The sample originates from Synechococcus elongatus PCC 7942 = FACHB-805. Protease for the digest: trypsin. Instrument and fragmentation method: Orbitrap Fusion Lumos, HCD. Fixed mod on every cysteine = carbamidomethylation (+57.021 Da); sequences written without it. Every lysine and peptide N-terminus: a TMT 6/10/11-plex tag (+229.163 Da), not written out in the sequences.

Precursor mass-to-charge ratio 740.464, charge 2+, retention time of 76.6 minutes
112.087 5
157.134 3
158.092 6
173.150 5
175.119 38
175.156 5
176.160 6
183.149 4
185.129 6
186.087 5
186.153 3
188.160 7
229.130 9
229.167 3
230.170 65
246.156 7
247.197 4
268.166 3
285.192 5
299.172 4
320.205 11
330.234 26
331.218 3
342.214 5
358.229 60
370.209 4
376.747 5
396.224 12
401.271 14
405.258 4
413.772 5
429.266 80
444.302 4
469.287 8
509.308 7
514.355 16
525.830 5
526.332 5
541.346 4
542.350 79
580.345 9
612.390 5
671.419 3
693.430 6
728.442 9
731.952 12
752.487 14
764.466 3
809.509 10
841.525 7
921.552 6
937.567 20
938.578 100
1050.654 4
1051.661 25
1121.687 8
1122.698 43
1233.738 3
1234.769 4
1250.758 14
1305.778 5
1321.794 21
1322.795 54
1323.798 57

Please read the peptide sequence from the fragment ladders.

Precursor (2+) at m/z 740.464: neutral mass 1478.913 Da.

Reading the y ions from the C-terminus, with water plus a proton (19.018) as the start:
y1 175.119: +156.101 = R
y2 246.156: +71.037 = A
y 671.419: +425.263 = unidentified residues
y 728.442: +57.023 = G
y 841.525: +113.083 = L/I
y 938.578: +97.053 = P
y 1051.661: +113.083 = L/I
y 1122.698: +71.037 = A
Going from the last y ion to the whole peptide (MH+): 357.22 = Q with the terminal +229.16

Take a proton (1.007) as the start and read the b series from the N-terminus:
b1 358.229: +357.222 = Q with the terminal +229.16
b2 429.266: +71.037 = A
b3 542.350: +113.084 = L/I
b5 752.487: +210.137 = possibly L/I + P (order not shown)
b6 809.509: +57.022 = G
b7 937.567: +128.058 = Q
b8 1050.654: +113.087 = L/I
b9 1121.687: +71.033 = A
b10 1234.769: +113.082 = L/I
Whole peptide (MH+, less water) minus the last b ion: 227.14 = possibly A + R, or L/I + N, or Q + V (order not shown)

Matched peptide: QALPLGQLAIAR. Calculated mass: 1478.914 Da. The masses do not tell L from I, so that choice is not read from the ladders.

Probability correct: 99%
Fragment annotation: 112.087 -> imm R-NH3; 157.134 -> internal AL-CO; 158.092 -> y1-NH3; 175.119 -> y1; 185.129 -> internal AL; 186.087 -> internal GQ; 229.130 -> y2-NH3; 230.170 -> whole tag; 246.156 -> y2; 268.166 -> internal PLG; 299.172 -> internal LGQ; 330.234 -> a1; 342.214 -> y3-NH3; 358.229 -> b1; 370.209 -> internal GQLA; 396.224 -> internal PLGQ; 401.271 -> a2; 429.266 -> b2; 509.308 -> internal PLGQL; 514.355 -> a3; 526.332 -> y10²⁺; 542.350 -> b3; 580.345 -> internal PLGQLA; 671.419 -> y6; 728.442 -> y7; 731.952 -> prec-NH3²⁺; 752.487 -> b5; 809.509 -> b6; 841.525 -> y8; 921.552 -> y9-NH3; 937.567 -> b7; 938.578 -> y9; 1050.654 -> b8; 1051.661 -> y10; 1121.687 -> b9; 1122.698 -> y11; 1234.769 -> b10